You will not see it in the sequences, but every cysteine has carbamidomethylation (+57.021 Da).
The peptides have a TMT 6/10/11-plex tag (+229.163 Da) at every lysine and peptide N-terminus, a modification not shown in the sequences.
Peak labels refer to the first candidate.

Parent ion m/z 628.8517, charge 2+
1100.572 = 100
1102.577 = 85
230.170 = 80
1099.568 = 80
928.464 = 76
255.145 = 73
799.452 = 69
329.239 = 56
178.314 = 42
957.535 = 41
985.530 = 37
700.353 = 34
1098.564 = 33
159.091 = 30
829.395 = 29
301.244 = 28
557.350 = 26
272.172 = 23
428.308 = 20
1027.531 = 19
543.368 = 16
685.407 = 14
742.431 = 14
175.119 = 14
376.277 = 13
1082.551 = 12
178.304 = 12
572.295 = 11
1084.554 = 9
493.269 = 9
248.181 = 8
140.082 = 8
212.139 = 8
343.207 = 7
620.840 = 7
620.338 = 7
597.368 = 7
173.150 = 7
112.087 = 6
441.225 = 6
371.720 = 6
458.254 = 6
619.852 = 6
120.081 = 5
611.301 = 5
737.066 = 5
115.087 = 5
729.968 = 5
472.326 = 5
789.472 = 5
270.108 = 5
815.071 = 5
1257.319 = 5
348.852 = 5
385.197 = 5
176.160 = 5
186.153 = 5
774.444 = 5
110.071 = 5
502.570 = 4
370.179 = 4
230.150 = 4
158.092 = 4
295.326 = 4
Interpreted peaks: y1+ +R 175.119, y2+ +P 272.172, y3+ +W 458.254, y5+ +GG 572.295, y6+ +Q 700.353, y7+ +E 829.395, y8+ +V 928.464, b1+ +V 329.239, b2+ +V 428.308, b3+ +E 557.350, b4+ +Q 685.407, b5+ +G 742.431, b6+ +G 799.452, b7+ +W 985.530, y1-NH3+ 158.092, y2-NH3+ 255.145, y3-NH3+ 441.225, a1+ 301.244, a7+ 957.535, prec-H2O++ 619.852, prec-NH3++ 620.338, R-NH3 immonium 112.087, W immonium 159.091, cleaved tag 230.170, prec-NH3++ M+1 620.840
Best candidate: VVEQGGWPR (confidence 99%)
Mods: only the fixed ones | Theoretical neutral mass: 1255.6876 Da | Precursor mass error: +1.0 ppm | Share of listed intensity explained: 55% | Neutral mass: 1255.689 Da

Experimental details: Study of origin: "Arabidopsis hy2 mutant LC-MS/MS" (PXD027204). Source species: Arabidopsis thaliana. Sample details: strain: Col-4; material: seedlings; genotype: wild type; medium: half-strength Murashige and Skoog, 1% sucrose, agar; fraction: 5. For digestion, trypsin was used. Spectra were recorded on Orbitrap Fusion Lumos using HCD fragmentation.